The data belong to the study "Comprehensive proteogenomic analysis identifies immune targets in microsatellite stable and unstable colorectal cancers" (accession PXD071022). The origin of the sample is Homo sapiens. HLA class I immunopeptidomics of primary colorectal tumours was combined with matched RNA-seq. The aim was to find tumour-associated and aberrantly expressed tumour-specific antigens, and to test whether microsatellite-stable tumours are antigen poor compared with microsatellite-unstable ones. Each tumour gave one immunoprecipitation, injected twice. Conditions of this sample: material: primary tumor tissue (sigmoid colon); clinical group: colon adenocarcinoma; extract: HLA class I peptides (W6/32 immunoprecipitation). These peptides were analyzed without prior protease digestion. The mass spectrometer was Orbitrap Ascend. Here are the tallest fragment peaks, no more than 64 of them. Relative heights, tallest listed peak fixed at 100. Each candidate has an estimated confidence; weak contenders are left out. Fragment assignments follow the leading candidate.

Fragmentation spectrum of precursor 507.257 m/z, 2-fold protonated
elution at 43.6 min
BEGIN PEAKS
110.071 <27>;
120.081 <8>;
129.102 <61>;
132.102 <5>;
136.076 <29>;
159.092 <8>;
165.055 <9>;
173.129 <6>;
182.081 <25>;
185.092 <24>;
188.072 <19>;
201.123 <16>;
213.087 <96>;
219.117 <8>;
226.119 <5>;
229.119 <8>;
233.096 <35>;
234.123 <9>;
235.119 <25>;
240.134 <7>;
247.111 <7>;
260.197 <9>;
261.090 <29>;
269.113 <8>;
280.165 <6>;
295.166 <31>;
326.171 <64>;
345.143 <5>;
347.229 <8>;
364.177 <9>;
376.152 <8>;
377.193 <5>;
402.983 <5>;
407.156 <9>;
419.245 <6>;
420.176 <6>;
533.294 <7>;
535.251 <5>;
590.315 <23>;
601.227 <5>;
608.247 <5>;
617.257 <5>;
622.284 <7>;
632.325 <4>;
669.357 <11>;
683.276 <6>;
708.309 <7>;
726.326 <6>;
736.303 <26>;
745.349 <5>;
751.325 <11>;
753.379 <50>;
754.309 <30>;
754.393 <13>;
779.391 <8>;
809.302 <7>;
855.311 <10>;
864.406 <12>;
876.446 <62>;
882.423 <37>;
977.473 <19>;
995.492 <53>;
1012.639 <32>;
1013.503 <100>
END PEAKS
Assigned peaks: 132.10 y1 +L | 260.20 y2 +K | 632.33 y6 | 779.39 y7 +F | 876.45 y8 +P | 235.12 b2 +HP | 683.28 b6 | 754.31 b7 +A | 364.18 b3-H2O | 247.11 b4-H2O++ | 608.25 b5-H2O | 736.30 b7-H2O | 864.41 b8-H2O | 1013.50 p | 617.26 int(PFEDGA) | 110.07 Imm-H | 120.08 Imm-F
Top hit: HPFEDGAKL - 99%
Calculated monoisotopic mass: 1012.4978 Da; Explained intensity: 29%; Source protein: Cyclin-G-associated kinase (GAK, O14976); Position in protein: 261-269; Species: Homo sapiens; Precursor neutral mass: 1012.499 Da; Stretches of unproven order: E4-G6
Likely also present: MEYGGEKSL/2 at m/z 507.24, with 261.09 b2 | 347.23 y3 | 533.29 y5 | 590.32 y6 | 753.38 y7 | 882.42 y8